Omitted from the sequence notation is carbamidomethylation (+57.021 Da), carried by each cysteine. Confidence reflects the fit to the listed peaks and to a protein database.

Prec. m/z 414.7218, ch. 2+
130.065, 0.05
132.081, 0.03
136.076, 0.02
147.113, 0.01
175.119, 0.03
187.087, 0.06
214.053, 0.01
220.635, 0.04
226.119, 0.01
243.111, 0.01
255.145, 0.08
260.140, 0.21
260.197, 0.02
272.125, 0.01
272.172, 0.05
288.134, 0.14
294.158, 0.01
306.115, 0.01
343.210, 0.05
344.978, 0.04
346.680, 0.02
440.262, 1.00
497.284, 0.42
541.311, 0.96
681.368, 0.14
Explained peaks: y1 = 175.119, y4 2+ = 220.635, y2-NH3 = 255.145, a2 = 260.140, y2 = 272.172, b2 = 288.134, y3 = 343.210, y4 = 440.262, y5 = 541.311
Suggested sequence: TWTPAPR
Reliability: 99%
Modified residues: none
Calculated monoisotopic mass: 827.4290 Da
Mass error: +0.1 ppm
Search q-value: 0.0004
Source protein: Fibronectin (FN1, P02751)
Taxon: Homo sapiens

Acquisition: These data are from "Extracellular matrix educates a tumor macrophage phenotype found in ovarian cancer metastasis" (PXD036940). Origin (species): Homo sapiens. Experimental condition: clinical group: ovarian cancer metastasis; extract: ECM enrichment, urea solubilization, trypsin digest. Digest: trypsin. The mass spectrometer was Q Exactive.